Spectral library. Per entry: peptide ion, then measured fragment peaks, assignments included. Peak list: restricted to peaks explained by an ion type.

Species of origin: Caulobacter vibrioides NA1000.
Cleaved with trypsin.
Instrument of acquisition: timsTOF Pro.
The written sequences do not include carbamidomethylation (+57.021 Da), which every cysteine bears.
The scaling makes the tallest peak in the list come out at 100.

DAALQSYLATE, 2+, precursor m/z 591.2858
249.104 56 y2
258.106 92 b3
286.174 100 internal LAT
302.135 72 y3-H2O
313.184 55 internal ALQ
371.189 36 b4
384.222 25 internal AALQ
415.215 54 y4-H2O
435.221 26 internal SYLA
482.219 25 b5-NH3
499.250 38 b5
568.268 27 b6-H2O
582.287 25 precursor-H2O(2+)
582.772 34 precursor-NH3(2+)
586.267 31 b6
665.317 100 y6-H2O
731.331 89 b7-H2O
749.347 95 b7
793.372 58 y7-H2O
811.369 27 y7
845.398 25 b8-NH3
862.421 47 b8
906.442 37 y8-H2O
915.453 40 b9-H2O
Confidence: 99%